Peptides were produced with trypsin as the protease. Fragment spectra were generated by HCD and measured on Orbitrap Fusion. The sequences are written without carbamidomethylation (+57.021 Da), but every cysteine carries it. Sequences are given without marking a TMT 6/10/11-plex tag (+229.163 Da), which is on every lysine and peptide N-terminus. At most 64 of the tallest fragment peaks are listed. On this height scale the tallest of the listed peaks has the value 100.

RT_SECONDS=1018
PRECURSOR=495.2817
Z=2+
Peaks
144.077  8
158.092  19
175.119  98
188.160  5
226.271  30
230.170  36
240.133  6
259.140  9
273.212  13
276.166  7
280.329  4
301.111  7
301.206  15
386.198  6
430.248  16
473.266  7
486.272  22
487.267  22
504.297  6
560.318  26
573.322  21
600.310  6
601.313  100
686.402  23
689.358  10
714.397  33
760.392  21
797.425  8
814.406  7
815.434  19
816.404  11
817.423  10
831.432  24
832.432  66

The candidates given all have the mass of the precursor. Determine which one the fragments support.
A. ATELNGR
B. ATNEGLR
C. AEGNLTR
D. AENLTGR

Chosen: C (AEGNLTR). b and y ions that find a matching peak: 4 for A, 4 for B, 9 for C and 6 for D.

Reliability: confident
Ion assignments:
175.119,y1
276.166,y2
560.318,y5
689.358,y6
301.206,b1
430.248,b2
487.267,b3
601.313,b4
714.397,b5
158.092,y1-NH3
259.140,y2-NH3
797.425,b6-H2O
273.212,a1
573.322,a4
686.402,a5
486.272,precursor-H2O 2+
230.170,whole tag